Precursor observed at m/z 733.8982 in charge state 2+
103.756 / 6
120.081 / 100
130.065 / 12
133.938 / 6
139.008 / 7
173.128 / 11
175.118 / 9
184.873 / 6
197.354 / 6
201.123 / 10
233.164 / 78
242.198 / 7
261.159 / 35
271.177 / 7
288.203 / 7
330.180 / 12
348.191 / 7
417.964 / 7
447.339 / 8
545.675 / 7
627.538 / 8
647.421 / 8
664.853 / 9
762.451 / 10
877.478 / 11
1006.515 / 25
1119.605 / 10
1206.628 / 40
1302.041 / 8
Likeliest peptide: FISLEDDLFVLR (99%)
Backbone bonds with an ion: 8 of 11 | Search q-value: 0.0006 | Observed mass: 1465.782 Da | Specificity: one end was not made by the enzyme | Order not fixed by the main ion series: F1-I2, L8-V10
Peak assignments:
Imm-F 120.081
a2 233.164
y10 1206.628
b2 261.159
y8 1006.515
b3-18 330.180
y7 877.478
int IS-28 173.128
int IS 201.123
y9 1119.605
y6 762.451
y1 175.118
y5 647.421
y2-17 271.177
y2 288.203
b3 348.191

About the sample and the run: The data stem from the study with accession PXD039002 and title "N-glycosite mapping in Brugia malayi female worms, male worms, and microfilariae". Source species: Brugia malayi. Sample details: material: whole worms; time: adult female; treatment: PNGase F deglycosylation in 18O water; extract: total tryptic peptides (no enrichment). Protease for the digest: trypsin. Acquisition details: instrument Q Exactive, fragmentation HCD.